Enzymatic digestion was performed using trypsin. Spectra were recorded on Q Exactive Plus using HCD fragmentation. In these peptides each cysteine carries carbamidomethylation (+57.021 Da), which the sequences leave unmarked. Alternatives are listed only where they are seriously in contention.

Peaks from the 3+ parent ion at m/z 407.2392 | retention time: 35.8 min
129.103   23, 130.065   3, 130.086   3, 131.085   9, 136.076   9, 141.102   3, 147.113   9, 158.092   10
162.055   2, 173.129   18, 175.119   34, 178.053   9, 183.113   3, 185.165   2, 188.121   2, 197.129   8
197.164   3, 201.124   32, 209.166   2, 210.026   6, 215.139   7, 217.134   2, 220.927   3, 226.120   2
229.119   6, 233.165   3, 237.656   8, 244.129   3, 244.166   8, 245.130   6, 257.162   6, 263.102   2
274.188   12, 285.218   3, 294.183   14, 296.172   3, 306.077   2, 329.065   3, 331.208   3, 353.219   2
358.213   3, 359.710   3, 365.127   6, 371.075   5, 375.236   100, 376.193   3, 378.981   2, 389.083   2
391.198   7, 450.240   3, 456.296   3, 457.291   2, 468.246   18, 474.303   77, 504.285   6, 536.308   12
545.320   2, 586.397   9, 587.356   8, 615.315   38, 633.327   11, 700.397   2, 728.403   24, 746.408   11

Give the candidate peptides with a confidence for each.
EIKDFLVTVR
Conf.: very strong

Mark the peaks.
  175.119 y1
  274.188 y2
  375.236 y3
  188.121 y3++
  474.303 y4
  237.656 y4++
  633.327 b5
  746.408 b6
  158.092 y1-NH3
  257.162 y2-NH3
  358.213 y3-NH3
  456.296 y4-H2O
  353.219 b3-H2O
  468.246 b4-H2O
  615.315 b5-H2O
  728.403 b6-H2O
  215.139 a2
  173.129 internal-VT-CO
  183.113 internal-VT-H2O
  201.124 internal-VT
  244.129 internal-KD
  263.102 internal-DF
  391.198 internal-KDF
  504.285 internal-IKDF

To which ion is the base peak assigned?
m/z 375.236 is y3: the last 3 residues (TVR), charge 1+.

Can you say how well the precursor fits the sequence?
Calculated m/z 407.2397 implies an error of -1.2 ppm.

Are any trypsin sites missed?
No cut occurred after K3, so the count is 1.